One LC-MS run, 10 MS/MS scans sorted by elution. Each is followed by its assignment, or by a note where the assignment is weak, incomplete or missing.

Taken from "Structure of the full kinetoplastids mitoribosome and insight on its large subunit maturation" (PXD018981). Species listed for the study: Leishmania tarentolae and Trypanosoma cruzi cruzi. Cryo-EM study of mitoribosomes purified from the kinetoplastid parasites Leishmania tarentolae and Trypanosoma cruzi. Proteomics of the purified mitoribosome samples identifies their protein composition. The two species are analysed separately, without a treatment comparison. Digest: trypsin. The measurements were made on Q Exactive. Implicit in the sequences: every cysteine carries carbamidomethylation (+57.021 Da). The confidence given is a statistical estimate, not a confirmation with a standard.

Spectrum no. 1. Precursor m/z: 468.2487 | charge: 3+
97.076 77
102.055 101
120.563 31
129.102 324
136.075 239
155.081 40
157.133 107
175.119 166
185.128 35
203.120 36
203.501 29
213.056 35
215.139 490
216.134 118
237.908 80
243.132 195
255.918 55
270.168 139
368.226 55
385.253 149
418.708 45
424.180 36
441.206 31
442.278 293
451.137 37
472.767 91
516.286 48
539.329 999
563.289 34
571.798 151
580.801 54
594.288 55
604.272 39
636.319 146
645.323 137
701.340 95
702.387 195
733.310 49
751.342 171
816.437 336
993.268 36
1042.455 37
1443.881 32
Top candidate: LEESKNYPGPIR (99%)
Matched intensity: 75%
Observed mass: 1401.724 Da
Order not shown by the fragments: P10-I11
Labelled peaks: 539.329: y5+, 215.139: a2+, 816.437: y7+, 442.278: y4+, 136.075: Imm-Y, 702.387: y6+, 243.132: b2+, 175.119: y1+, 571.798: y10-H2O++, 385.253: y3+, 636.319: y11-H2O++, 270.168: y5++, 645.323: y11++, 216.134: SK internal, 102.055: Imm-E, 701.340: b6+, 472.767: y8++, 368.226: y3-NH3+, 580.801: y10++, 516.286: y9++, 155.081: PG internal

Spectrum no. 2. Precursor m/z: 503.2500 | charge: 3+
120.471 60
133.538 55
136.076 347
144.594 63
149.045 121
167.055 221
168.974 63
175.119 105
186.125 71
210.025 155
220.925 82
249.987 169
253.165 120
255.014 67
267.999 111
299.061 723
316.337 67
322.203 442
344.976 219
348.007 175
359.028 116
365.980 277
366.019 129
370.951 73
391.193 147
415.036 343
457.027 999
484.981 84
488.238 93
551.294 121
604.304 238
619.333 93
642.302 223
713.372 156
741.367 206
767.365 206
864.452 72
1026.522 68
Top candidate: VREPCVYNVSER (90%)
Matched intensity: 23%
Observed mass: 1506.728 Da
Order not shown by the fragments: V1-C5, N8-V9, S10-E11
Labelled peaks: 136.076: Imm-Y, 604.304: y5+, 642.302: b5+, 741.367: b6+, 767.365: y6+, 713.372: a6+, 391.193: y3+, 175.119: y1+

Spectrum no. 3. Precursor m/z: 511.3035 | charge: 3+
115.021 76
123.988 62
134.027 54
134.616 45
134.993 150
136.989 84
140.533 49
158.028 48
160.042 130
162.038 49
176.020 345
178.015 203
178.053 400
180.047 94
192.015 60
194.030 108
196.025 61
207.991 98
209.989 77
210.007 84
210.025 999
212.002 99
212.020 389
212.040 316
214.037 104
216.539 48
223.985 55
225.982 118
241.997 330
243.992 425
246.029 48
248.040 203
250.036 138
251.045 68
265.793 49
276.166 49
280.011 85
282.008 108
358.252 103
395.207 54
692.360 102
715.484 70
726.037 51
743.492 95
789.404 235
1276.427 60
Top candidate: KRFVIVPSTVETR (90%)
Matched intensity: 8%
Observed mass: 1530.889 Da
Order not shown by the fragments: K1-V6, S8-E11, T12-R13
Labelled peaks: 789.404: y7+, 692.360: y6+, 743.492: b6+, 395.207: y7++, 276.166: y2+

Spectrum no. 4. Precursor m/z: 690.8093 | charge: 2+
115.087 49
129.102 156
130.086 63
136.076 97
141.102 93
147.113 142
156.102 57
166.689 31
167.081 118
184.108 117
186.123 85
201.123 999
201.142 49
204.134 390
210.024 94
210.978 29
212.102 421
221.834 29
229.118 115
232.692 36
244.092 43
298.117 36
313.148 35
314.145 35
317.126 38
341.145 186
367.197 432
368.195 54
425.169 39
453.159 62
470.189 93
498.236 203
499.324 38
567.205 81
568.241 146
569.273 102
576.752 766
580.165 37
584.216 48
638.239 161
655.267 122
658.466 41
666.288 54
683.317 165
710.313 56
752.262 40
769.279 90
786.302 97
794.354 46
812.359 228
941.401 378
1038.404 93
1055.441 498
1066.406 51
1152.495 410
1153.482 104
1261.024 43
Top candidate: DIPNEENAMYGK (99%)
Matched intensity: 78%
Protein's organism: Trypanosoma cruzi
Observed mass: 1379.604 Da
Order not shown by the fragments: D1-I2
Labelled peaks: 201.123: a2+, 576.752: y10++, 1055.441: y9+, 367.197: y3+, 212.102: PN internal, 1152.495: y10+, 204.134: y2+, 941.401: y8+, 812.359: y7+, 498.236: y4+, 341.145: PNE internal, 683.317: y6+, 129.102: y1-H2O+, 568.241: y10-NH3++, 147.113: y1+, 655.267: PNEENA internal, 184.108: PN-CO internal, 229.118: b2+, 569.273: y5+, 136.076: Imm-Y, 470.189: PNEE internal, 186.123: y2-H2O+, 130.086: y1-NH3+, 666.288: y6-NH3+, 794.354: y7-H2O+, 244.092: NE internal, 317.126: NAM internal

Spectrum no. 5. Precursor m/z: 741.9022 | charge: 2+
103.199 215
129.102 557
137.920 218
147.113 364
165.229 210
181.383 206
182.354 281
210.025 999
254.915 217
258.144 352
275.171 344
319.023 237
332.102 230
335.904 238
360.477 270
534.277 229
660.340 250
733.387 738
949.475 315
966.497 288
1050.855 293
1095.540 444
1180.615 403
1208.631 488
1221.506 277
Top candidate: RYFKELEELQK (90%)
Matched intensity: 48%
Observed mass: 1481.790 Da
Order not shown by the fragments: R1-E7
Labelled peaks: 733.387: prec-NH3++, 129.102: y1-H2O+, 1208.631: b9+, 1095.540: b8+, 147.113: y1+, 258.144: y2-NH3+, 275.171: y2+, 949.475: b7-NH3+, 966.497: b7+, 660.340: b10-NH3++

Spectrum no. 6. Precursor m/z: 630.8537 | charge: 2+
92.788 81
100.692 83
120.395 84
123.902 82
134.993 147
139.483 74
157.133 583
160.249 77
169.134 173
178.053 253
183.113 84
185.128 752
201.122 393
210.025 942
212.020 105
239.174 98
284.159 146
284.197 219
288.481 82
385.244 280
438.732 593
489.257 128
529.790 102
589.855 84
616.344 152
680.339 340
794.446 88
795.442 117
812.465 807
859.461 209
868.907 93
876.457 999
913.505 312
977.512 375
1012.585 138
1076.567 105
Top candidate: ALVTPVSLM[+15.9949]SAR (90%)
Matched intensity: 68%
Observed mass: 1259.693 Da
Order not shown by the fragments: A1-L2, P5-V6, S7-R12
Labelled peaks: 876.457: y8+, 812.465: y8-CH4SO+, 185.128: b2+, 438.732: y8++, 157.133: a2+, 201.122: VT internal, 977.512: y9+, 680.339: y6+, 913.505: y9-CH4SO+, 385.244: b4+, 284.197: b3+, 616.344: y6-CH4SO+, 284.159: PVS internal, 489.257: y9++, 1076.567: y10+, 529.790: y10-H2O++, 183.113: VT-H2O internal

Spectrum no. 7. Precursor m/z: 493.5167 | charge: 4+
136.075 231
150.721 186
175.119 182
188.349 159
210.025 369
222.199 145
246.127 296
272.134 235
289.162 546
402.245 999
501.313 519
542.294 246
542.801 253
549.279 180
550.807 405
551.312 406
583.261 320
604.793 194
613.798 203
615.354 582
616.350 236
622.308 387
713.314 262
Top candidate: ADLKRLEEQCLNVINR (90%)
Matched intensity: 55%
Observed mass: 1970.038 Da
Order not shown by the fragments: A1-Q9
Labelled peaks: 402.245: y3+, 615.354: y5+, 289.162: y2+, 501.313: y4+, 622.308: b10++, 542.801: b9++ isotope, 542.294: b9++, 272.134: y2-NH3+, 613.798: b10-NH3++, 175.119: y1+

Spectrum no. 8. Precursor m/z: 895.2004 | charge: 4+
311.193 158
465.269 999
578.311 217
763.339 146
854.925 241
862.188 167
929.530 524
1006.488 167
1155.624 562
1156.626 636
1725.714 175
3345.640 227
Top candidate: DSFQHFYTKLEEAMLSTPTPVPEPPNPHLVR (60%); alternatively something else (40%)
Observed mass: 3576.772 Da
Labelled peaks: 465.269: y8++, 1156.626: y10+ isotope, 1155.624: y10+, 929.530: y8+, 578.311: y10++, 311.193: y5++, 763.339: b12++

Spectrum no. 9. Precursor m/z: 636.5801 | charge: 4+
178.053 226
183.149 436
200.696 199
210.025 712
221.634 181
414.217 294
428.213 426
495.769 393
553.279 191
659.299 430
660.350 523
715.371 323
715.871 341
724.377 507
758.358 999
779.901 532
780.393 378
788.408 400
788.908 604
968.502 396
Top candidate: SVMHFGVPIQQTIDEFVFRHR (90%)
Matched intensity: 71%
Observed mass: 2542.291 Da
Order not shown by the fragments: S1-G6, T12-I13, E15-R21
Labelled peaks: 758.358: b7+, 788.908: y12++ isotope, 779.901: y12-NH3++, 660.350: y10++, 724.377: y11++, 659.299: b6+, 428.213: b8++, 788.408: y12++, 968.502: b9+, 495.769: y7++, 715.871: y11-NH3++, 715.371: y11-H2O++, 553.279: y8++

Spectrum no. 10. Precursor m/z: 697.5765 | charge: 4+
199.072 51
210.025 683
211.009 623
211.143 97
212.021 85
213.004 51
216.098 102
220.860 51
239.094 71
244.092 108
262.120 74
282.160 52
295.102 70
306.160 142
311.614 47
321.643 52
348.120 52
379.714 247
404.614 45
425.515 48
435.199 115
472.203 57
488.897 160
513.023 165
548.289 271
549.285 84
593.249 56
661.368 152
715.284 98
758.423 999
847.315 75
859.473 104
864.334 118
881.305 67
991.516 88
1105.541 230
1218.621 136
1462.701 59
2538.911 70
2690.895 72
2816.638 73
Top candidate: ASQNTCAMLTTFNEIDMTPLIEMR (90%)
Matched intensity: 53%
Observed mass: 2786.277 Da
Order not shown by the fragments: A1-M8, L9-E14, D16-M17, M23-R24
Labelled peaks: 758.423: y6+, 548.289: y4+, 379.714: y6++, 1105.541: y9+, 661.368: y5+, 306.160: y2+, 1218.621: y10+, 864.334: b8+, 435.199: y3+, 244.092: NE internal, 859.473: y7+, 216.098: SQ internal, 715.284: b7-H2O+, 211.143: PL internal, 847.315: b8-NH3+, 262.120: FN internal, 472.203: NEID internal, 348.120: DMT internal